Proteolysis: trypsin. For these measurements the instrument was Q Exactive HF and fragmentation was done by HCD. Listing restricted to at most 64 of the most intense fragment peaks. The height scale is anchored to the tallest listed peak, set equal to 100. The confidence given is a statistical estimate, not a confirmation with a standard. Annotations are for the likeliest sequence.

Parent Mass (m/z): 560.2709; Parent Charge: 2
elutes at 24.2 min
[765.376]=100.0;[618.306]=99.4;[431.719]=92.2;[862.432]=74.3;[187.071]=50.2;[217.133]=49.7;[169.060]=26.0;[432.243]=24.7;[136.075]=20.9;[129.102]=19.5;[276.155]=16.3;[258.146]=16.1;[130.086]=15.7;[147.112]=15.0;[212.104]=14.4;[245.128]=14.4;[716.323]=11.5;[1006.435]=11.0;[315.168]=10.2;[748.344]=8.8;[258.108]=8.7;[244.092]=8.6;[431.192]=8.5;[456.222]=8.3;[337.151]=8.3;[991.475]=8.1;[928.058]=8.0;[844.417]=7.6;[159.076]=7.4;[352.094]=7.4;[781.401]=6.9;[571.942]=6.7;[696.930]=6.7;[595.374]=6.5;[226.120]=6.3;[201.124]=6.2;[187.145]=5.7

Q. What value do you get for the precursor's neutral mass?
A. Evaluating 2 × (m/z − 1.00728) gives 1118.527 Da.

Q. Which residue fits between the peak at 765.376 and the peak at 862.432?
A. For a gap of 97.056, the match is proline (P), with residue mass 97.053.

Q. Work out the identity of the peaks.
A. 147.112 [y1 +K] | 276.155 [y2 +E] | 432.243 [y4 +GV] | 618.306 [y6 +GE] | 765.376 [y7 +F] | 862.432 [y8 +P] | 431.719 [y8 2+] | 187.071 [b2 +EG] | 258.108 [b3 +A] | 129.102 [y1-H2O] | 130.086 [y1-NH3] | 258.146 [y2-H2O] | 748.344 [y7-NH3] | 844.417 [y8-H2O] | 169.060 [b2-H2O] | 337.151 [b4-H2O] | 159.076 [a2] | 217.133 [int PF-CO] | 226.120 [int GAP] | 244.092 [int GEG] | 245.128 [int PF] | 431.192 [int PFGE]

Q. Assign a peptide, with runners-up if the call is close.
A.
  EGAPFGEGVEK	very strong, 99%

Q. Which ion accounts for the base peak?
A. m/z 765.376: y7, the last 7 residues (FGEGVEK), charge 1+.

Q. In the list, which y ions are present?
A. y1, y2, y4, y6, y7 and y8.

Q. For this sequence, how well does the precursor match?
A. Error in ppm: +2.5 (calculated m/z 560.2695).